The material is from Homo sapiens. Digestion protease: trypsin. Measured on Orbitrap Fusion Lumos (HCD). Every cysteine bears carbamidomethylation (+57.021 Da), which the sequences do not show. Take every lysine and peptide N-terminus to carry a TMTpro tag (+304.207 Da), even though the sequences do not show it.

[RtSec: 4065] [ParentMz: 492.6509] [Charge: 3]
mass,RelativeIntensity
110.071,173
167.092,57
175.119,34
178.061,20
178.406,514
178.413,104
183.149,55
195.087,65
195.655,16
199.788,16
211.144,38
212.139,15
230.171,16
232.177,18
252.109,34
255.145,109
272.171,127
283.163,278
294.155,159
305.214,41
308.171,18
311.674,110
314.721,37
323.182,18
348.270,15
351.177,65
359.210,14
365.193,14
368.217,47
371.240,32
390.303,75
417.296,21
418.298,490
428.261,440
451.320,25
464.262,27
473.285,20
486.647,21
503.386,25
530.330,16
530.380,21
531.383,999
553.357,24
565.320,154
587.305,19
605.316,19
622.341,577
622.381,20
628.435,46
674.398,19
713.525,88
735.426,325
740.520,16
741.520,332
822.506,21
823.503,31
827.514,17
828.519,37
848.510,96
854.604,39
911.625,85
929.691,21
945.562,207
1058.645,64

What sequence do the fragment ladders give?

With a charge of 3+, the precursor at m/z 492.6509 amounts to 1474.931 Da as a neutral molecule.

Starting from water plus a proton (19.018), the y series reads from the C-terminus:
y1 175.119: +156.101 = R
y2 272.171: +97.052 = P
y3 371.240: +99.069 = V
y4 428.261: +57.021 = G
y5 565.320: +137.059 = H
y6 622.341: +57.021 = G
y7 735.426: +113.085 = L/I
y8 848.510: +113.084 = L/I
y9 945.562: +97.052 = P
y10 1058.645: +113.083 = L/I
The last y ion falls 417.29 short of MH+, which corresponds to L/I with the terminal +304.21

Beginning at a proton (1.007), read the b ions from the N-terminus:
b1 418.298: +417.291 = L/I with the terminal +304.21
b2 531.383: +113.085 = L/I
b3 628.435: +97.052 = P
b4 741.520: +113.085 = L/I
b5 854.604: +113.084 = L/I
b6 911.625: +57.021 = G

The peptide in the match is ILPLLGHGVPR, at 1474.931 Da by calculation. The masses do not tell L from I, so that choice is not read from the ladders.

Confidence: confident
Explained peaks: 175.119 (y1), 272.171 (y2), 371.240 (y3), 428.261 (y4), 565.320 (y5), 283.163 (y5++), 622.341 (y6), 311.674 (y6++), 735.426 (y7), 368.217 (y7++), 848.510 (y8), 945.562 (y9), 473.285 (y9++), 1058.645 (y10), 418.298 (b1), 531.383 (b2), 628.435 (b3), 741.520 (b4), 854.604 (b5), 911.625 (b6), 553.357 (b8++), 255.145 (y2-NH3), 605.316 (y6-NH3), 390.303 (a1), 503.386 (a2), 713.525 (a4), 486.647 (prec-H2O+++), 167.092 (internal GH-CO), 183.149 (internal LP-CO), 195.087 (internal GH), 211.144 (internal LP), 252.109 (internal GHG), 294.155 (internal HGV), 308.171 (internal LGH), 351.177 (internal GHGV), 365.193 (internal LGHG), 110.071 (immonium H), 305.214 (cleaved tag)